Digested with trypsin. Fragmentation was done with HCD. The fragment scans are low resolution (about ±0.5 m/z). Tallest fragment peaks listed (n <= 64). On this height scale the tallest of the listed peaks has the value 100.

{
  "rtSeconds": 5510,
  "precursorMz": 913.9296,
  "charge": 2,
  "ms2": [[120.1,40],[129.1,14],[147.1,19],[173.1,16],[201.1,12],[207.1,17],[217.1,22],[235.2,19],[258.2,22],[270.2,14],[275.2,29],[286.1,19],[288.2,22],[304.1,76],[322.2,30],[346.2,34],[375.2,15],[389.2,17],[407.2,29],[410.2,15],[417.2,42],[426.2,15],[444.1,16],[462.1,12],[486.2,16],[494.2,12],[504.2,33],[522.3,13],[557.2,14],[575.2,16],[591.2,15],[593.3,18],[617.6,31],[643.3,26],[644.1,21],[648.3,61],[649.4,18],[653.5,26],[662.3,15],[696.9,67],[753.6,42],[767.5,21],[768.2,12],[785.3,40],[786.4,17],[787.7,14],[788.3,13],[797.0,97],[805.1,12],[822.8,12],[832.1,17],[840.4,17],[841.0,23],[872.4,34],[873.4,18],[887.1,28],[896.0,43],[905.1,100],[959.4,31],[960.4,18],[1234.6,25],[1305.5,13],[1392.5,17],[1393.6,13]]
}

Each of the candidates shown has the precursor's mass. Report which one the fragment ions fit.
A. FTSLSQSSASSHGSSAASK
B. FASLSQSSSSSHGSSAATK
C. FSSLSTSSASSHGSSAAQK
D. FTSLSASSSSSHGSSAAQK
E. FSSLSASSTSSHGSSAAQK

E fits best.

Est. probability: 0.99
Ion assignments: 129.1 y1-18, 147.1 y1, 207.1 a2, 217.1 b2-18, 235.2 b2, 275.2 y2, 304.1 b3-18, 322.2 b3, 346.2 y3, 407.2 a4, 417.2 y4, 486.2 y5-18, 494.2 a5, 504.2 y5 or b5-18, 522.3 b5, 575.2 b6-18, 591.2 y6, 593.3 b6, 617.6 y13^2+, 648.3 y7, 649.4 y7 13C, 662.3 b7-18, 696.9 y15^2+, 753.6 y16^2+, 767.5 b8, 785.3 y8, 786.4 y8 13C, 797.0 y17^2+, 840.4 y18^2+ or a9, 872.4 y9, 873.4 y9 13C, 905.1 parent-18^2+, 959.4 y10, 960.4 y10 13C, 1234.6 y13, 1305.5 y14 or b14-18, 1392.5 y15 or b15-18